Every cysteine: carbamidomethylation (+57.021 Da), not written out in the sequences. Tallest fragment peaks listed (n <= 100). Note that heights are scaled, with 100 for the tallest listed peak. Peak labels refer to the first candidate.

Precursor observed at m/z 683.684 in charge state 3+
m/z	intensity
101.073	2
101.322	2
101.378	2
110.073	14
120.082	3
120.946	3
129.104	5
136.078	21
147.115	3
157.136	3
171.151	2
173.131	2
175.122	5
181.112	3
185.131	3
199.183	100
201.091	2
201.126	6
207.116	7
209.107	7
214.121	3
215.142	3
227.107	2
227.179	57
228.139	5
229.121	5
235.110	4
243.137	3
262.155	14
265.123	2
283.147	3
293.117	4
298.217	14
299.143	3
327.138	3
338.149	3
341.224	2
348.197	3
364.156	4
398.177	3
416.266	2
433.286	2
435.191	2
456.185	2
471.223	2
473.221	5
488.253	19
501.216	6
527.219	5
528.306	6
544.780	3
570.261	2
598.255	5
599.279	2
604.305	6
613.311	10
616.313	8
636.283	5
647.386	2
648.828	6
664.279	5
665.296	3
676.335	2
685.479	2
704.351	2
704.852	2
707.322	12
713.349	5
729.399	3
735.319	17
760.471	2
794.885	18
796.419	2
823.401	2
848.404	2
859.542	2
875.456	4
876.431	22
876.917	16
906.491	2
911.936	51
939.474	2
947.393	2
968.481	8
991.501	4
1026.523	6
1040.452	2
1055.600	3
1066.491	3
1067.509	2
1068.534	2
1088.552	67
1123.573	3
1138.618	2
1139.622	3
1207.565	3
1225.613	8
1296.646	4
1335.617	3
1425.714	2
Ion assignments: 175.122 (y1 +R); 262.155 (y2 +S); 488.253 (y4 +PE); 616.313 (y5 +Q); 729.399 (y6 +I); 991.501 (y8 +DF); 1088.552 (y9 +P); 544.780 (y9^2); 1225.613 (y10 +H); 613.311 (y10^2); 1296.646 (y11 +A); 648.828 (y11^2); 713.349 (y12^2 +E); 794.885 (y13^2 +Y); 911.936 (y15^2 +AY); 968.481 (y16^2 +L); 227.179 (b2 +LL); 298.217 (b3 +A); 471.223 (y4-NH3); 604.305 (y10-H2O^2); 704.351 (y12-H2O^2); 199.183 (a2); 157.136 (internal LA-CO); 181.112 (internal AH-CO); 185.131 (internal LA); 201.091 (internal EA); 207.116 (internal AY-CO); 209.107 (internal AH); 227.107 (internal PE); 235.110 (internal AY); 265.123 (internal YE-CO); 293.117 (internal YE); 299.143 (internal YY-CO); 327.138 (internal YY); 338.149 (internal EAH); 348.197 (internal LAY); 364.156 (internal YEA); 398.177 (internal AYY); 456.185 (internal YYE); 501.216 (internal YEAH); 527.219 (internal AYYE); 101.073 (Q immonium); 110.073 (H immonium); 120.082 (F immonium); 136.078 (Y immonium); 704.852 (y12-H2O^2 13C)
Proposed sequence: LLAYYEAHPDFIQPESR
P(correct): 99%
Modifications: none
Formula: C95H137N23O28
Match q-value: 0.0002
Protein: Methionine--tRNA ligase (metG, A0AAW8R6U2)

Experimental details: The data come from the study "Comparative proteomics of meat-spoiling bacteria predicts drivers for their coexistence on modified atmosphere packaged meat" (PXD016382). The enzyme used for digestion was trypsin. Instrument used: Q Exactive HF-X. Fragmentation used: HCD.